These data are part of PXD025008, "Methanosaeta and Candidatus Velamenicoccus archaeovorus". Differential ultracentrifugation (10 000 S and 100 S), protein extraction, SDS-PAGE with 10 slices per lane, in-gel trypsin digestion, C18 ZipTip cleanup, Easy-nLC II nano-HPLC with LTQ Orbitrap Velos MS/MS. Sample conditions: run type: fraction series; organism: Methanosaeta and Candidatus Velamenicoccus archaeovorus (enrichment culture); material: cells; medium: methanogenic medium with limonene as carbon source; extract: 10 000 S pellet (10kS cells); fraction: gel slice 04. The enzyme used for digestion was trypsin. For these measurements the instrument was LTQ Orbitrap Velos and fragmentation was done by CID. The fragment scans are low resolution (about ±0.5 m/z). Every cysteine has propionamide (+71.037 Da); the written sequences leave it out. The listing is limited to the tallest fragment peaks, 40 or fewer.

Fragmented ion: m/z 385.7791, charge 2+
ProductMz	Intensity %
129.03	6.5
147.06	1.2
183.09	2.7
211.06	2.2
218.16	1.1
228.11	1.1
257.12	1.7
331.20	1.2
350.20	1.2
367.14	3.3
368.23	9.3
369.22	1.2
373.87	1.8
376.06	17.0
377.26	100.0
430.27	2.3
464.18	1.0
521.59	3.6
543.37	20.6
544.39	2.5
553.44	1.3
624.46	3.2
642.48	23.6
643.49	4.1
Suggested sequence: KVIVLAK (confidence 0.99)
PTMs: none; Formula: C37H71N9O8; Calculated mass: 769.5426 Da; Mass error: +1.4 ppm; Intensity explained: 79%; Precursor neutral mass: 769.544 Da; Order not fixed by the main ion series: none
Assigned peaks:
129.03 y1-H2O
147.06 y1
211.06 b2-NH3
218.16 y2
228.11 b2
331.20 y3
377.26 precursor-H2O++
430.27 y4
543.37 y5
544.39 y5 13C
624.46 b6
642.48 y6
643.49 y6 13C